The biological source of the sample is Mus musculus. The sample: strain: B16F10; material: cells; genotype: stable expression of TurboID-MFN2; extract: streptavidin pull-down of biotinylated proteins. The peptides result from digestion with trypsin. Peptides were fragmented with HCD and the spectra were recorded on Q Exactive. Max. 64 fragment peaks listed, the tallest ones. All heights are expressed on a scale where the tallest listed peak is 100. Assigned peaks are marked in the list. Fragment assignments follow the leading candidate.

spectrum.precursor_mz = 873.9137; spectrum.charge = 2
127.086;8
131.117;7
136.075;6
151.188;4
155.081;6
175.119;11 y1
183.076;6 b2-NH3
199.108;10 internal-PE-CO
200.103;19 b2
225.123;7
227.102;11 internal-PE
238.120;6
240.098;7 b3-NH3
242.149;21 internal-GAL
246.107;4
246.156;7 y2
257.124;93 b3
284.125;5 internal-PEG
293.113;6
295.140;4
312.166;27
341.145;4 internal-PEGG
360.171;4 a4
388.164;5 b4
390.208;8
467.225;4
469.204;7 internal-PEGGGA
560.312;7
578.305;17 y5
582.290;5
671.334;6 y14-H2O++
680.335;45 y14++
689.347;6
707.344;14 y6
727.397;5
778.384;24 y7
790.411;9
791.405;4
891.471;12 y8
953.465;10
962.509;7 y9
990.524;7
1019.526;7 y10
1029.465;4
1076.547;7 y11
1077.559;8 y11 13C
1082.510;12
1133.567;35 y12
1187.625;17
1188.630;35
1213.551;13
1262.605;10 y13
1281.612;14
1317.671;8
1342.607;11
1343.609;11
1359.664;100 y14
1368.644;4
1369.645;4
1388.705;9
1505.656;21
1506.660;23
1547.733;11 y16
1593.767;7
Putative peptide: AQGMPEGGGALAEGFQAR [0.99]
Mods: none; Formula: C73H115N23O25S; Calculated monoisotopic mass: 1745.8155 Da; Error: -1.5 ppm; Intensity explained: 60%; Cleavages seen: 14 of 17; Measured neutral mass: 1745.813 Da